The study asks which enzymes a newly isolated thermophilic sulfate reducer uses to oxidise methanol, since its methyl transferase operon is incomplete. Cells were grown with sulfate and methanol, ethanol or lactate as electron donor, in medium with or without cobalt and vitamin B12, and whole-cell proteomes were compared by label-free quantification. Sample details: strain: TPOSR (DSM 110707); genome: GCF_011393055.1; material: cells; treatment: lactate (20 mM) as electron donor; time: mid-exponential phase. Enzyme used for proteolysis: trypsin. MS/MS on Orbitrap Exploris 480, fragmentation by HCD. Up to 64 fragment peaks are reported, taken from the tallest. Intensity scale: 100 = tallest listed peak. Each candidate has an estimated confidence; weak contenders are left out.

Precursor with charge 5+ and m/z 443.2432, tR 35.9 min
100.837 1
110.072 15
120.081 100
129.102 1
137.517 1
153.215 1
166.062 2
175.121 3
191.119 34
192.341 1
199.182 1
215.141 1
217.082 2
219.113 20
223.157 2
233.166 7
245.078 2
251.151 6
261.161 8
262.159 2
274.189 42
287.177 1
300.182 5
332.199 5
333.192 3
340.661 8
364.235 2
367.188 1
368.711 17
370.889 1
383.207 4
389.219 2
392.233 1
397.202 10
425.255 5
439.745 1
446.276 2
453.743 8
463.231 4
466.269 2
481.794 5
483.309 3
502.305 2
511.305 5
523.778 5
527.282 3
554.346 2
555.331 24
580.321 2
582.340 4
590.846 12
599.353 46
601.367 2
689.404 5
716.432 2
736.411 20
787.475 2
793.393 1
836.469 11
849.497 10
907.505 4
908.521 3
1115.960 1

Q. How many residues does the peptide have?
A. It contains 19 residues.

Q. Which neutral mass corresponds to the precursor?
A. That works out to 2211.180 Da: (m/z − 1.00728) × 5.

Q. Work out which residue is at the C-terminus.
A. R, arginine.

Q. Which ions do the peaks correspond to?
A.
ion	m/z
y1 +R	175.12
y3 +AS	333.19
y4 +I	446.28
y6 +DK	689.40
y8++ +EI	466.27
y9++ +D	523.78
y10++ +L	580.32
b6++	340.66
b7 +I	793.39
b7++	397.20
b8++ +I	453.74
b9++ +F	527.28
imm(H)	110.07
imm(F)	120.08

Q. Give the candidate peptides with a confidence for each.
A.
  RAEEHGIIFLDEIDKIASR (confidence 0.99)
Probably mixed in: FAFIIHPLDVR (3+, m/z 443.26): b2 219.11, y2 274.19, y3 389.22, y4 502.31, y5 599.35, y6 736.41, y7 849.50